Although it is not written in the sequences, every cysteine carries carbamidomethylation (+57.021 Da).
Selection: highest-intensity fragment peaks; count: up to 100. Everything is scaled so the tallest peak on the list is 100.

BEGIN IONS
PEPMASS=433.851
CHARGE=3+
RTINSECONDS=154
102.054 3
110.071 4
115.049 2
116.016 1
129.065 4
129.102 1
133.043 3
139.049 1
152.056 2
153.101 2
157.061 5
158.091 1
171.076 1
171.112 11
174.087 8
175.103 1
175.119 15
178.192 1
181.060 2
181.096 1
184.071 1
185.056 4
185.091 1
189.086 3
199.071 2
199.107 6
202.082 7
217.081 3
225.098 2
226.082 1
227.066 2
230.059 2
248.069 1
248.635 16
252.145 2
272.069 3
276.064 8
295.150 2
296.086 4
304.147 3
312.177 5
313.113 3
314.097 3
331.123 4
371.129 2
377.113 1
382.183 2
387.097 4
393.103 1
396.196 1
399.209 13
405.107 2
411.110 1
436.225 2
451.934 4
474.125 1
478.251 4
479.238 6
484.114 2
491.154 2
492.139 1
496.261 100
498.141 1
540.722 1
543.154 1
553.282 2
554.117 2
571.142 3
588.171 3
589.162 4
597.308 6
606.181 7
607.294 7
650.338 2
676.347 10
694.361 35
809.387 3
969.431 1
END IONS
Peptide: NSECDPTPSHR (near certain)
Modified residues: only the fixed ones
Monoisotopic mass: 1298.5310 Da
Bond coverage: 9 of 10
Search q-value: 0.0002
Residues whose order the peaks leave open: N1-S2
What each peak is:
102.054 → Imm-E
110.071 → Imm-H
133.043 → Imm-C(cam)
158.091 → y1-NH3
171.112 → int. PT-CO
174.087 → a2
175.119 → y1
181.096 → int. PT-H2O
184.071 → b2-H2O
185.056 → b2-NH3
185.091 → int. PS
189.086 → int. SE-CO
199.071 → int. SE-H2O
199.107 → int. PT
202.082 → b2
217.081 → int. SE
225.098 → int. SH
248.069 → int. CD-CO
248.635 → y4^2
276.064 → int. CD
295.150 → y2-NH3
312.177 → y2
313.113 → b3-H2O
314.097 → b3-NH3
331.123 → b3
377.113 → int. SEC
382.183 → y3-NH3
387.097 → int. ECD-H2O
396.196 → y7-H2O^2
399.209 → y3
405.107 → int. ECD
474.125 → b4-NH3
478.251 → y4-H2O
479.238 → y4-NH3
491.154 → b4
492.139 → int. SECD
496.261 → y4
588.171 → b5-H2O
597.308 → y5
606.181 → b5
676.347 → y6-H2O
694.361 → y6
809.387 → y7

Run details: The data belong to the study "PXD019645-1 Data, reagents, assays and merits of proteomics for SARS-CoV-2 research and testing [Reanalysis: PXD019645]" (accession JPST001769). Cell line proteomes, likely fractionated for deep coverage and in part stable isotope labelled; LC-MS/MS on Orbitrap Fusion Lumos; reprocessed with MaxQuant. The proteins were cleaved with trypsin. Instrument: Orbitrap Fusion Lumos.